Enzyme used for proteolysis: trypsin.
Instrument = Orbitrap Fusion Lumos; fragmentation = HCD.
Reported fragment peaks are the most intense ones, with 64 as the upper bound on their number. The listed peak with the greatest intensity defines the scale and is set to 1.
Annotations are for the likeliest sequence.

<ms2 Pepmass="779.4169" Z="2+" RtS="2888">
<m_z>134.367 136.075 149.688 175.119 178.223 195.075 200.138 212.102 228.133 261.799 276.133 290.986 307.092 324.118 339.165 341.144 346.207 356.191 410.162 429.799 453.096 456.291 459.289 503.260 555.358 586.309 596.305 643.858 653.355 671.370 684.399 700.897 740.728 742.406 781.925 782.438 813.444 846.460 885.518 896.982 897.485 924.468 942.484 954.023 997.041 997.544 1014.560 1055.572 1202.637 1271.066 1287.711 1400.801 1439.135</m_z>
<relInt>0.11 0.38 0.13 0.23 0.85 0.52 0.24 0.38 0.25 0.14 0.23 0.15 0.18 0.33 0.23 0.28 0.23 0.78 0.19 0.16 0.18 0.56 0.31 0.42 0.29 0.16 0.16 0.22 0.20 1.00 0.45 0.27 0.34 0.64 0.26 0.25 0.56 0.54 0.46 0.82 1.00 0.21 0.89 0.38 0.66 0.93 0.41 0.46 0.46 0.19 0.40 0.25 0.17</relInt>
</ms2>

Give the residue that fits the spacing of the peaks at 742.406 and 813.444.
The spacing of 71.038 matches alanine (A), whose residue mass is 71.037.

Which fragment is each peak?
* 200.138 = a2
* 228.133 = b2
* 339.165 = b3-NH3
* 346.207 = y3
* 356.191 = b3
* 459.289 = y4
* 503.260 = b4
* 653.355 = y6-H2O
* 671.370 = y6
* 742.406 = y7
* 813.444 = y8
* 924.468 = y9-H2O
* 942.484 = y9
* 1055.572 = y10
* 1202.637 = y11

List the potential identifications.
* NLQFIEAAPDLQAK 0.99

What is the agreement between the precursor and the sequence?
Against the calculated m/z of 779.4172, the error is -0.4 ppm.